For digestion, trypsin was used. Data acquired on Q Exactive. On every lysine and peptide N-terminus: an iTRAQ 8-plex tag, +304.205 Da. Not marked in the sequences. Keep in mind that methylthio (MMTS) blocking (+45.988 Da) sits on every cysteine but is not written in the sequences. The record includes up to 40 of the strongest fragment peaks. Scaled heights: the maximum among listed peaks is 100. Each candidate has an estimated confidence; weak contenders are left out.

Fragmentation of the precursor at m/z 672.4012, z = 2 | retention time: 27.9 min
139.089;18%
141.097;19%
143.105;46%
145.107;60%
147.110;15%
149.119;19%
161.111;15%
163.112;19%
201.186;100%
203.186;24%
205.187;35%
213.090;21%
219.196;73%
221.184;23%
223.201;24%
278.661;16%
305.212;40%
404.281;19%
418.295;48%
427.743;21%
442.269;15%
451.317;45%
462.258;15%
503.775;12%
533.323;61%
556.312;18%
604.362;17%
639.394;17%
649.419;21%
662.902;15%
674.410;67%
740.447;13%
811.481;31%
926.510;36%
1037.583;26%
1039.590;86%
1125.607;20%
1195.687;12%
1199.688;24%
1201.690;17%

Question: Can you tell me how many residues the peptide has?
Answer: 7 residues long.

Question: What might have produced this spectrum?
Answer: IN(deam)ATSTK 99%

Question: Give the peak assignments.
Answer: intact tag (305.212); b1+ (418.295); y1+ (451.317); b2+ (533.323); b3+ (604.362); y3+ (639.394); y4+ (740.447); y5+ (811.481); y6+ (926.510)

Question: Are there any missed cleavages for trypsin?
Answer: The peptide contains none.

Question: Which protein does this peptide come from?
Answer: Lipoxygenase (Lalb_Chr22g0351931, A0A6A4NE44, Lupinus albus), residues 443 to 449 (not unique: other genes encoding it, 1).

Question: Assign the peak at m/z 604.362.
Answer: At m/z 604.362: b3+, corresponding to the first 3 residues (INA), charge 1+.

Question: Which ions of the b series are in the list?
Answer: b1, b2 and b3.